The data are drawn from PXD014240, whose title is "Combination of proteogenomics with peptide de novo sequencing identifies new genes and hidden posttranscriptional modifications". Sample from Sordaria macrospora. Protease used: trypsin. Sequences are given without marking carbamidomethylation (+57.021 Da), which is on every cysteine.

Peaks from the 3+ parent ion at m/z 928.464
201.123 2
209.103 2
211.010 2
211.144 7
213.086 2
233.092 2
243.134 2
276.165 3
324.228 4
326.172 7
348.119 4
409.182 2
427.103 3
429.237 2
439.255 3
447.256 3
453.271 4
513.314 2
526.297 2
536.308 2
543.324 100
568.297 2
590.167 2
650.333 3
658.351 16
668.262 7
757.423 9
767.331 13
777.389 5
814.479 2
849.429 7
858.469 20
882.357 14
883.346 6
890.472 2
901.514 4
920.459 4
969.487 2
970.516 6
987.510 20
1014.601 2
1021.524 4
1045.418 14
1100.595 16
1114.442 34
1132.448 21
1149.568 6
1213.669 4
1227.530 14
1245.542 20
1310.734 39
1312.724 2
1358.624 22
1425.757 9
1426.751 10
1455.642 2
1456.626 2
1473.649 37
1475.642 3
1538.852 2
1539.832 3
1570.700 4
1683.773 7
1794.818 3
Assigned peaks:
276.165,y2 +TR
543.324,y5 +PGL
658.351,y6 +D
757.423,y7 +V
858.469,y8 +T
987.510,y9 +E
1100.595,y10 +L
1213.669,y11 +L
1310.734,y12 +P
1425.757,y13 +D
1538.852,y14 +I
209.103,b2 +HA
409.182,b4 +AE
668.262,b7 +GSD
767.331,b8 +V
882.357,b9 +D
1045.418,b10 +Y
1132.448,b11 +S
1245.542,b12 +L
1358.624,b13 +I
1473.649,b14 +D
1570.700,b15 +P
1683.773,b16 +L
526.297,y5-NH3
1114.442,b11-H2O
1227.530,b12-H2O
1455.642,b14-H2O
201.123,internal-SL
211.144,internal-PL
213.086,internal-DP
243.134,internal-LE
324.228,internal-PLL
326.172,internal-IDP
429.237,internal-SLID
439.255,internal-LIDP
453.271,internal-PLLE
1426.751,y13 M+1
Proposed sequence: HAAEGSDVDYSLIDPLLETVDPGLTR (99%)
PTMs: none; Monoisotopic mass: 2782.3661 Da; Explained intensity: 85%; Cleavages seen: 18 of 25; From protein: SCD domain-containing protein (SMACR_03947, A0A8S8ZYE5); Position in protein: 971-996; Species: Sordaria macrospora; Order taken from the database: H1-A2, A3-E4, G5-D7, P22-L24, T25-R26